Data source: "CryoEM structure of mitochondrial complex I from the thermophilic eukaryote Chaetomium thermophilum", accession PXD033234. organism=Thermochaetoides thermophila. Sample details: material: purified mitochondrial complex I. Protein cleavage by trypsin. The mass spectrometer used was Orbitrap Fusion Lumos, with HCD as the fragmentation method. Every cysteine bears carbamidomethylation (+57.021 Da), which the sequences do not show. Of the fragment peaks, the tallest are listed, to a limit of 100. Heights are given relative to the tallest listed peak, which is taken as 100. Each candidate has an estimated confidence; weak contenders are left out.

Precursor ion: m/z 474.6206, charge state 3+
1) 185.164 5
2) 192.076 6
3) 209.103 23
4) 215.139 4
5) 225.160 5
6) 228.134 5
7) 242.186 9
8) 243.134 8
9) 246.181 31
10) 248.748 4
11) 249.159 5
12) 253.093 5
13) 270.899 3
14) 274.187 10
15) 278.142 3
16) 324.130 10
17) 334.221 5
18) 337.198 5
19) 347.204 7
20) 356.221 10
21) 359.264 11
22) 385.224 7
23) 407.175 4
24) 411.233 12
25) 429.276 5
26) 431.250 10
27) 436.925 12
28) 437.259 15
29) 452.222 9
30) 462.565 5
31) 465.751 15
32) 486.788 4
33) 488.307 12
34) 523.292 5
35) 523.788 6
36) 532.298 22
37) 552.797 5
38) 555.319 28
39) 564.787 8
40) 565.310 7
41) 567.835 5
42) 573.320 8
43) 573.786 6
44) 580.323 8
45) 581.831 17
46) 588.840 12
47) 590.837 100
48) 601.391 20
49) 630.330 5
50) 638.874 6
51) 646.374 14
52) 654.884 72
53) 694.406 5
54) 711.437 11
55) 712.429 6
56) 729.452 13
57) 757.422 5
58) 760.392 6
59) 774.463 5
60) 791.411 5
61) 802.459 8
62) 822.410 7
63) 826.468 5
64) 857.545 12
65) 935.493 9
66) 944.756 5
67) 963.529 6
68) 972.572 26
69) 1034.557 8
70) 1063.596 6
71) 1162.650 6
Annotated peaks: 246.181 = y2, 359.264 = y3, 488.307 = y4, 601.391 = y5, 729.452 = y6, 857.545 = y7, 429.276 = y7(2+), 972.572 = y8, 486.788 = y8(2+), 555.319 = y9(2+), 590.837 = y10(2+), 654.884 = y11(2+), 436.925 = y11(3+), 242.186 = b2, 565.310 = b5, 347.204 = b6(2+), 411.233 = b7(2+), 1063.596 = b9, 532.298 = b9(2+), 588.840 = b10(2+), 711.437 = y6-H2O, 712.429 = y6-NH3, 356.221 = y6-H2O(2+), 1162.650 = y10-H2O, 581.831 = y10-H2O(2+), 646.374 = y11-NH3(2+), 225.160 = b2-NH3, 523.292 = b9-H2O(2+), 523.788 = b9-NH3(2+), 580.323 = b10-NH3(2+), 209.103 = internal AH, 215.139 = internal LE-CO, 243.134 = internal LE, 253.093 = internal HD, 324.130 = internal AHD, 337.198 = internal KAH, 452.222 = internal KAHD, 437.259 = y11(3+) M+1
Ranking:
1) IKAHDKQLELVK, probability 0.99
Theoretical neutral mass: 1420.8402 Da | Explained intensity: 74% | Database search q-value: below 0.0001 | Source protein: Putative rho-GTPase-activating protein (CTHT_0029220, G0S834) | Species: Chaetomium thermophilum | Measured neutral mass: 1420.840 Da | Order not shown by the fragments: V11-K12